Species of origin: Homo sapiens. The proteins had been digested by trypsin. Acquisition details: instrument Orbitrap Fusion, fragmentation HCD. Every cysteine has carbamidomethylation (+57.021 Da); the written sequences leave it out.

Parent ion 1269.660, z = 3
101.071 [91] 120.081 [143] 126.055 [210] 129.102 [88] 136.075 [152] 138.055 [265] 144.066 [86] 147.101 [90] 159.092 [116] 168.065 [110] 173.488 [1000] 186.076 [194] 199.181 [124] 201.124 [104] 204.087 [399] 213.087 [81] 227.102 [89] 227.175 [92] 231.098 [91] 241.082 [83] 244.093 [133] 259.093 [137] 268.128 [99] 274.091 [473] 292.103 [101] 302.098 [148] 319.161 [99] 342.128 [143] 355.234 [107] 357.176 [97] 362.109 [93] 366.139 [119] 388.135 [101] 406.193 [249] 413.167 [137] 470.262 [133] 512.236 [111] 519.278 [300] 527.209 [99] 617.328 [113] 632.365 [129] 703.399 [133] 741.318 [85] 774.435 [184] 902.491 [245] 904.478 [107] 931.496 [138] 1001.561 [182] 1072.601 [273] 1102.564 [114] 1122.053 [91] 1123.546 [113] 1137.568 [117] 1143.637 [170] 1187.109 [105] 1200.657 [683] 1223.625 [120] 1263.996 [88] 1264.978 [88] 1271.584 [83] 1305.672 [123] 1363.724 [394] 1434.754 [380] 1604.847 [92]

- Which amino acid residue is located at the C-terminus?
  K, that is, lysine.

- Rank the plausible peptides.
  LLQDFFNGKELNKSINPDEAVAYGAAVQAAILSGDK (confident, 99%)

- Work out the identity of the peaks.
  319.161 → y3
406.193 → y4
519.278 → y5
632.365 → y6
703.399 → y7
774.435 → y8
902.491 → y9
1001.561 → y10
1072.601 → y11
1143.637 → y12
1200.657 → y13
1363.724 → y14
1434.754 → y15
227.175 → b2
355.234 → b3
470.262 → b4
617.328 → b5
1305.672 → b11
931.496 → b16++
1137.568 → b20++
1187.109 → b21++
129.102 → y1-H2O
1122.053 → y23-NH3++
199.181 → a2
1263.996 → p-NH3+++
201.124 → int(SI)
213.087 → int(PD)
244.093 → int(QD)
342.128 → int(PDE)
357.176 → int(LQD)
413.167 → int(PDEA)
512.236 → int(PDEAV)
101.071 → immonium Q
120.081 → immonium F
136.075 → immonium Y

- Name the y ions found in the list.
  y3, y4, y5, y6, y7, y8, y9, y10, y11, y12, y13, y14 and y15.

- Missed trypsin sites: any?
  2, located after K9 and K13.

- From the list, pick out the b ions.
  b2, b3, b4, b5, b11, b16, b20 and b21.

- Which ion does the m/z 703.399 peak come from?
  The signal at m/z 703.399 corresponds to y7, namely the last 7 residues (AILSGDK), charge 1+.